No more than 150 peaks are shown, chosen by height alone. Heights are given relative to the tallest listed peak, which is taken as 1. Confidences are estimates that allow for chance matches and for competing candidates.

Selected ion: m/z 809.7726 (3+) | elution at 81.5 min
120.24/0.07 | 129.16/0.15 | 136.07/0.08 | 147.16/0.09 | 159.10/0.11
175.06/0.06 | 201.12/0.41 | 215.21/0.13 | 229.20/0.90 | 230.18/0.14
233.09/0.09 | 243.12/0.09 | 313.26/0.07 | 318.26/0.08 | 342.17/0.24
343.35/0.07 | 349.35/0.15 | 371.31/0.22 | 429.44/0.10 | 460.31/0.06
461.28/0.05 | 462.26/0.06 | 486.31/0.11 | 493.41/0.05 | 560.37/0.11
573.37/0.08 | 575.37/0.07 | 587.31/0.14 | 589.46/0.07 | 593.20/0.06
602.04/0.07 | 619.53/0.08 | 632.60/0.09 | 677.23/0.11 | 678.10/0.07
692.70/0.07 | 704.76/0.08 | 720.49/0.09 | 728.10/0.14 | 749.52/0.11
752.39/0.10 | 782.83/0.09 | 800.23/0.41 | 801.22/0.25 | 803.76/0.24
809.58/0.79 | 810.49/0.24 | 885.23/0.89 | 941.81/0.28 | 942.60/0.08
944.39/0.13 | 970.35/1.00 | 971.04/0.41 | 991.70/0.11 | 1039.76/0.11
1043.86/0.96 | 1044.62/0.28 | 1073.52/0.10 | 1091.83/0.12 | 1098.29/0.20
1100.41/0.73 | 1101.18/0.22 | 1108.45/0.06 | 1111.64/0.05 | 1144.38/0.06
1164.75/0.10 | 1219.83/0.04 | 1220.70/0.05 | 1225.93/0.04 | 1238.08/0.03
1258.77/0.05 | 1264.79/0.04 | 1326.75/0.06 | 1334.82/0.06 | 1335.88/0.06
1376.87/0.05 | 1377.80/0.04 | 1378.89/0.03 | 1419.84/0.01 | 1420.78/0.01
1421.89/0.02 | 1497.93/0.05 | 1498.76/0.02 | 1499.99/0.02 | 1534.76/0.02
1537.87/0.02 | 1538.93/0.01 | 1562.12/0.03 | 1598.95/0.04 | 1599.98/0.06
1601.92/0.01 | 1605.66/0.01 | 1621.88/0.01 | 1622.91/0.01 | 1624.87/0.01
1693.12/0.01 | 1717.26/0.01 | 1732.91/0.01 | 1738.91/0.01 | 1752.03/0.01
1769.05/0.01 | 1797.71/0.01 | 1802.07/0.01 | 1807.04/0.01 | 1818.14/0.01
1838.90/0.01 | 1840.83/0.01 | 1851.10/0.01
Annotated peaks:
imm F 120.24
y1-H2O 129.16
imm Y 136.07
y1 147.16
a2 201.12
b2 229.20
b3 342.17
y3 349.35
y4 462.26
y5 575.37
b13²⁺ or y6 704.76
y13²⁺ 749.52
y14²⁺ 800.23
y16²⁺ 885.23
y17²⁺ 941.81
y18²⁺ 970.35
y19²⁺ 1043.86
y10 1091.83
y20²⁺ 1100.41
y21²⁺ 1164.75
y11 1219.83
y12 1334.82
y12 13C 1335.88
y13 1497.93
y13 13C 1498.76
y14 1598.95
y16 1769.05
Top candidate: VELFGLGITYDQASTKELITTK
Estimated confidence: 99%
Next best: none in contention
Modifications: none | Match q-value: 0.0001 | From protein: Microtubule-associated protein 2 (Map2, P20357) | Measured neutral mass: 2426.296 Da

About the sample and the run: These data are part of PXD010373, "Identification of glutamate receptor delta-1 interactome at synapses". Species sampled: Mus musculus. The study maps proteins that bind the glutamate receptor delta-1 (GluD1) at developing synapses, to explain how it organises inhibitory synapses. GluD1 was immunoprecipitated from synaptic membrane fractions of postnatal day 15 mouse brains in three independent replicates, each compared with a control pull-down using total rabbit IgG. Recorded for this sample: strain: Swiss; material: brain synaptic membrane fraction; time: postnatal day 15; extract: immunoprecipitation, on-bead tryptic digest. Proteins were proteolysed with trypsin. The peptide ions were fragmented by HCD; the mass spectrometer was Orbitrap Fusion Lumos. Fragment masses are of low resolution, good to about 0.5 m/z.